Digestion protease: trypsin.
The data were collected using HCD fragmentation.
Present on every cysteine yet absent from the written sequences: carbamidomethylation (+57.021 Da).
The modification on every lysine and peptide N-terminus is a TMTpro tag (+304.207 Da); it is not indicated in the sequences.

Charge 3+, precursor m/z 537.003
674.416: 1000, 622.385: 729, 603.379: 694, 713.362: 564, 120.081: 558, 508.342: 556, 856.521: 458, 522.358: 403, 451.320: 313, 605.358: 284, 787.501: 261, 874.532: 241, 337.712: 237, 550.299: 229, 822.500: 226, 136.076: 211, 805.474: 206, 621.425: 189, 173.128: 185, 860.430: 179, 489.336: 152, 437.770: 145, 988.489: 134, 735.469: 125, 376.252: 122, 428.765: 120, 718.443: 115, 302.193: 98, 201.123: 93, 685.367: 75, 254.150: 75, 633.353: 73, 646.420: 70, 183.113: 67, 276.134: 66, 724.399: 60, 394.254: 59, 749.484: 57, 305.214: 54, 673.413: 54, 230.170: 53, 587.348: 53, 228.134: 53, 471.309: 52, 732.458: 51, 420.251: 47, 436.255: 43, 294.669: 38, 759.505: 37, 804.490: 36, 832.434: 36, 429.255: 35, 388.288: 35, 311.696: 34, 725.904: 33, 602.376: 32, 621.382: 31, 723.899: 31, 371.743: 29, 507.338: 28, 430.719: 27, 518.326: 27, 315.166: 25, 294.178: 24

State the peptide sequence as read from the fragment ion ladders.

Taking the precursor at m/z 537.003 with its charge of 3+, we get a neutral mass of 1607.987 Da.

From a start of water plus a proton (19.018), the y ions read from the C-terminal end:
y1 451.320: +432.302 = K(+304.21)
y2 508.342: +57.022 = G
y3 622.385: +114.043 = N
y4 735.469: +113.084 = L/I
y5 822.500: +87.031 = S
Remaining mass between the last y ion and MH+: 786.49 = a gap (residues unknown)

The b series is read from the N-terminus and starts from a proton (1.007):
b1 376.252: +375.245 = A with the terminal +304.21
b2 489.336: +113.084 = L/I
b3 603.379: +114.043 = N
b4 674.416: +71.037 = A
b5 787.501: +113.085 = L/I
b6 874.532: +87.031 = S

The assignment is ALNALSLNGK, and calculation gives its mass as 1607.986 Da. Caveat: nothing in these steps tells L from I.

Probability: 99%
Peak annotations: b4 at 674.416; y3 at 622.385; b3 at 603.379; y2 at 508.342; b6-H2O at 856.521; y1 at 451.320; y3-NH3 at 605.358; b5 at 787.501; b6 at 874.532; y5 at 822.500; y5-NH3 at 805.474; internal-LS-CO at 173.128; b2 at 489.336; y4 at 735.469; b1 at 376.252; y4-NH3 at 718.443; internal-LS at 201.123; a4 at 646.420; internal-LS-H2O at 183.113; cleaved tag at 305.214; internal-LN at 228.134; a5 at 759.505; y5-H2O at 804.490; y3^2 at 311.696; internal-SLN at 315.166